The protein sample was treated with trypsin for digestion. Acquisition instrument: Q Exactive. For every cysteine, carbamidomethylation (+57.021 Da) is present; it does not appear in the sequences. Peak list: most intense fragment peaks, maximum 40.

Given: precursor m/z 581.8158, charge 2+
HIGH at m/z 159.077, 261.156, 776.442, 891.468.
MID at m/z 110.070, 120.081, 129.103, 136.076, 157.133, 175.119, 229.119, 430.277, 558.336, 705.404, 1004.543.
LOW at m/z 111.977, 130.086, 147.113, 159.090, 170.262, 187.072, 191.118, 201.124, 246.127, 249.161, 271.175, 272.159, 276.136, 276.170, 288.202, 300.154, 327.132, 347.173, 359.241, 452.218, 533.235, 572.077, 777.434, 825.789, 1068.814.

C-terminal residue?
R = arginine.

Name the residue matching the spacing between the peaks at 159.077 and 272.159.
The spacing comes out at 113.082. That corresponds to leucine or isoleucine (L/I), residue mass 113.084.

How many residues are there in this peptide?
11 residues long.

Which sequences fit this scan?
SALDAFQAALR (confidence 99%)

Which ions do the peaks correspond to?
- immonium F, 120.08
- b2, 159.08
- y1, 175.12
- internal-DA, 187.07
- internal-LD-28, 201.12
- internal-LD, 229.12
- y2-17, 271.18
- b3, 272.16
- internal-FQ, 276.14
- y2, 288.20
- internal-ALD, 300.15
- internal-AFQ, 347.17
- y3, 359.24
- y4, 430.28
- y5, 558.34
- y6, 705.40
- y7, 776.44
- y8, 891.47
- y9, 1004.54

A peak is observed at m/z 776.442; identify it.
Peak at m/z 776.442, assigned y7: the last 7 residues (AFQAALR), charge 1+.

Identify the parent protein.
TPR protein (TPE_2373, S5ZQB9, Treponema pedis), residues 194 to 204.

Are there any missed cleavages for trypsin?
The peptide contains none.

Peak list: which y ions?
y1, y2, y3, y4, y5, y6, y7, y8 and y9.